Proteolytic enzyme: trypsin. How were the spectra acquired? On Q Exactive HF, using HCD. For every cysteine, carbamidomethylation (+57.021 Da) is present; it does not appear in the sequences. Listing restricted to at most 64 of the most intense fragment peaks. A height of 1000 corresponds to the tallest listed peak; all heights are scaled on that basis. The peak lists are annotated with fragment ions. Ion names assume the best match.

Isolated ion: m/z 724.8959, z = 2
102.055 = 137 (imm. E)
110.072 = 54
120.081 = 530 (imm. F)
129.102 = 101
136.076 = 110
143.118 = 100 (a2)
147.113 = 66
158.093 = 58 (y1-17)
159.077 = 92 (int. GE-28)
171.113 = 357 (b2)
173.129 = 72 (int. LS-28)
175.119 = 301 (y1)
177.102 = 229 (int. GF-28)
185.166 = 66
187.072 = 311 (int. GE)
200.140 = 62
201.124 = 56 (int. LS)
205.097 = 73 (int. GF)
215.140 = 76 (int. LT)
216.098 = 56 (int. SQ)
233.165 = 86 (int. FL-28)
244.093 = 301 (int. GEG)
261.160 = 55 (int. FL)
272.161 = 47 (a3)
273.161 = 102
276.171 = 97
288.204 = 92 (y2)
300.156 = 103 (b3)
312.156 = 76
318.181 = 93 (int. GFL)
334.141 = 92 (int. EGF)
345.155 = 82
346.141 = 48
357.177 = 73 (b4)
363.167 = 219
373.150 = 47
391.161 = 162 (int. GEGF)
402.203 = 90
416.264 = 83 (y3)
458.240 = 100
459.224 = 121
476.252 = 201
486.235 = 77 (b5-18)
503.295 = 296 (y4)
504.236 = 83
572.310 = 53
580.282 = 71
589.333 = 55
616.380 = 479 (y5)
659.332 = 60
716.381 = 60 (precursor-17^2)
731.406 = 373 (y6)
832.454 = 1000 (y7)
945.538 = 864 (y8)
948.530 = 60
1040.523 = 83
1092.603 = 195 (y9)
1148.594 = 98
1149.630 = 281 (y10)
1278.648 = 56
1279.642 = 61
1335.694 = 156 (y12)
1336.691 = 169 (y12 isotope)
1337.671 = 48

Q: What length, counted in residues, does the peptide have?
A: Residue count: 13.

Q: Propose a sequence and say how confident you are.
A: IGEGFLTDLSQLR, almost certain

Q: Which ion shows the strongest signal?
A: m/z 832.454 = y7; the last 7 residues (TDLSQLR), charge 1+.